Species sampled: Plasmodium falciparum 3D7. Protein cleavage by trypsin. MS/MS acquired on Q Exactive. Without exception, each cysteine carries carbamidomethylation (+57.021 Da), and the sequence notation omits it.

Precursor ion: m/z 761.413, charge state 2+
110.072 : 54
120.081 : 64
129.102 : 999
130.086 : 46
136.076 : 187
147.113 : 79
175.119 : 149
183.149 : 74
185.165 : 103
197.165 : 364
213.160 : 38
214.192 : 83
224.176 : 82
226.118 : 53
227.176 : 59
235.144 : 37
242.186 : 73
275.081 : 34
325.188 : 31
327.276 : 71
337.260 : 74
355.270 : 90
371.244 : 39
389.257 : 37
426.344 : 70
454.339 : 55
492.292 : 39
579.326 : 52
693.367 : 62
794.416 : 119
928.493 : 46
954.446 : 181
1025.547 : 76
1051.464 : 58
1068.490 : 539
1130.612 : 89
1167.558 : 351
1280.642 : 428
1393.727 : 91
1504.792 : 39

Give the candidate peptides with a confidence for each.
1. KILVNCTNSGFIR (confidence 99%)

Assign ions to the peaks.
175.119,y1
492.292,y4
579.326,y5
693.367,y6
794.416,y7
954.446,y8
1068.490,y9
1167.558,y10
1280.642,y11
1393.727,y12
242.186,b2
355.270,b3
454.339,b4
1051.464,y9-NH3
224.176,b2-H2O
337.260,b3-H2O
214.192,a2
327.276,a3
426.344,a4
185.165,int(LV-CO)
213.160,int(LV)
227.176,int(IL)
275.081,int(NC)
120.081,immonium F